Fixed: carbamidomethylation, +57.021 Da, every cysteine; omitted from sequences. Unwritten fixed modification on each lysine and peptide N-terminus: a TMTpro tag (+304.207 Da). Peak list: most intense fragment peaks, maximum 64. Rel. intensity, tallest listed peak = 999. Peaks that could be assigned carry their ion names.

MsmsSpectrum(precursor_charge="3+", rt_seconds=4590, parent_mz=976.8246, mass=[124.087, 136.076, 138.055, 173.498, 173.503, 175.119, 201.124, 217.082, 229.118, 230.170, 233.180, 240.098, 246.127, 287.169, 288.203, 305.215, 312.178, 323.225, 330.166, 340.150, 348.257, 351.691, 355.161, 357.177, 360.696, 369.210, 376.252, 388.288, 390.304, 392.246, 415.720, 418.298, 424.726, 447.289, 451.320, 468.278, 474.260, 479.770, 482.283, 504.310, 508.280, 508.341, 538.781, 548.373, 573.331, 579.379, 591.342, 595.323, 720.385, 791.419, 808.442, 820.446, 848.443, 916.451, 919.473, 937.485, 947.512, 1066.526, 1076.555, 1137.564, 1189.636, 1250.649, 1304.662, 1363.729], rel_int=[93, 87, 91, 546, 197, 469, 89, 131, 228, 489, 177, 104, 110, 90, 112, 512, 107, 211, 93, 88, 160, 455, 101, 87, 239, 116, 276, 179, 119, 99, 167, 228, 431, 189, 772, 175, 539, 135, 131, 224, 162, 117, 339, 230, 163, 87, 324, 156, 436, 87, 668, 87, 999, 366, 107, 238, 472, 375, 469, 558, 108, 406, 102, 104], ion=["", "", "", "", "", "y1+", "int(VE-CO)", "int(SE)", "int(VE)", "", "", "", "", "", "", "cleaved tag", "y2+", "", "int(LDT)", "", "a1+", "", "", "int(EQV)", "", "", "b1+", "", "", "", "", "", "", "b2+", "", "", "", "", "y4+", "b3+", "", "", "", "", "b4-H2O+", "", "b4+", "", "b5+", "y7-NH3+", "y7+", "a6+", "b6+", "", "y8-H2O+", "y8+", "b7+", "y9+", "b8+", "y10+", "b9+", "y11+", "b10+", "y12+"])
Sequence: AAGSEQVELDTCLLAEEPTQGLHR
Certainty: very high, 99%
Other candidates: nothing close
Elemental formula: C117[13C]7H203N33[15N]2O44S
Monoisotopic mass: 2927.4619 Da
Bonds covered: 19 of 23

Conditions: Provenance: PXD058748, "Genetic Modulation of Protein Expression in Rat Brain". Species: Rattus norvegicus. Experimental condition: material: whole brain. Protease: trypsin. Setup: Orbitrap Fusion, HCD.